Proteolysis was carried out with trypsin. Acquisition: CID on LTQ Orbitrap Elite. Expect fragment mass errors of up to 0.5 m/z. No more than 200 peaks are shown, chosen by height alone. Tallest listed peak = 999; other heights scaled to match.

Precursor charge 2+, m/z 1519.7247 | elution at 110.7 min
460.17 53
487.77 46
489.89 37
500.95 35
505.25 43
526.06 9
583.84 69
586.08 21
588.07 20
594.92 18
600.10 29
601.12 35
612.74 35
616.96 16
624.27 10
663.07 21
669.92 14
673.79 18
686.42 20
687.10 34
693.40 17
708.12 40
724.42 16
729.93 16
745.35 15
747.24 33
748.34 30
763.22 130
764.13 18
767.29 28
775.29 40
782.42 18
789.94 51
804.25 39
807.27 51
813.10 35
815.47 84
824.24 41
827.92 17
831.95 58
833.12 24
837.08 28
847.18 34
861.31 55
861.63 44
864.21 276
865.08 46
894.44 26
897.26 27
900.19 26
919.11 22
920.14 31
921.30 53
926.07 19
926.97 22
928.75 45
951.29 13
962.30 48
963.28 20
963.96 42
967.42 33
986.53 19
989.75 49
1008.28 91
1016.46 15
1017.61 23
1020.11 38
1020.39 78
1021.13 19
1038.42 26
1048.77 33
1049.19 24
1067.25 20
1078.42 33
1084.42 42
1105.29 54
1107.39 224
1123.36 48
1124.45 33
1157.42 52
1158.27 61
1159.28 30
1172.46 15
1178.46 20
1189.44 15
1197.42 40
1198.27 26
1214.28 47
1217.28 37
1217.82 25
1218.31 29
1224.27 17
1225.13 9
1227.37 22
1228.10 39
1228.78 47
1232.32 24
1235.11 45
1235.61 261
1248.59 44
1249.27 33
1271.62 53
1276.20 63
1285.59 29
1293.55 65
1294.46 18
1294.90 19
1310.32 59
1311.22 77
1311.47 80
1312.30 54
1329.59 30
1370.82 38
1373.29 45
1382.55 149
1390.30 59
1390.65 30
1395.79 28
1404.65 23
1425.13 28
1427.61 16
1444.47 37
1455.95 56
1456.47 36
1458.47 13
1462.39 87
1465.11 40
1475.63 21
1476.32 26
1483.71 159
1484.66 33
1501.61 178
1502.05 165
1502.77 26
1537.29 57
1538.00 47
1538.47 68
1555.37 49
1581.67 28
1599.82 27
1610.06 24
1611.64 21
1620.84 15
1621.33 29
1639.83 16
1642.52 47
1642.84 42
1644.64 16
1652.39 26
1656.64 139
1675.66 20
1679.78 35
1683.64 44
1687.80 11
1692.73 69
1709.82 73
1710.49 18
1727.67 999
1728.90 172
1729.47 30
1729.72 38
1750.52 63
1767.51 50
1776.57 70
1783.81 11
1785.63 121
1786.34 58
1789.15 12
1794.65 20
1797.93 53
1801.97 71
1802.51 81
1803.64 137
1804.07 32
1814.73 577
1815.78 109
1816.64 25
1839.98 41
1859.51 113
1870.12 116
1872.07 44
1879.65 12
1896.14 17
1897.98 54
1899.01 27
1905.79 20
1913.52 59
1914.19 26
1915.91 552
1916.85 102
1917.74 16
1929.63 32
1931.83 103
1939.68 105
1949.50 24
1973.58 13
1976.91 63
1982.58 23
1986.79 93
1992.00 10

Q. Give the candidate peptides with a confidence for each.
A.
1) GGYNIDQLFDTSPFTFQSGVTYVTPQR (99%)

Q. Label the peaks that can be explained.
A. y(5) = 600.10 | y(6) = 763.22 | y(6) M+1 = 764.13 | b(8) = 861.31 | y(7) = 864.21 | y(7) M+1 = 865.08 | b(9) = 1008.28 | y(9) = 1020.39 | b(10)-H2O = 1105.29 | y(10) = 1107.39 | b(10) = 1123.36 | b(10) M+1 = 1124.45 | y(11) = 1235.61 | b(12) = 1311.47 | b(12) M+1 = 1312.30 | y(12) = 1382.55 | y(25)++ = 1462.39 | y(13) = 1483.71 | y(13) M+1 = 1484.66 | b(14)-NH3 = 1538.47 | b(15) = 1656.64 | y(15) = 1727.67 | b(16)-H2O = 1785.63 | b(16) = 1803.64 | y(16) = 1814.73 | y(16) M+1 = 1815.78 | y(17) = 1915.91 | y(17) M+1 = 1916.85 | b(17) = 1931.83

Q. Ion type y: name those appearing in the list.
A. y5, y6, y7, y9, y10, y11, y12, y13, y15, y16, y17 and y25.

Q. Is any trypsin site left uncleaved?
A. The peptide contains none.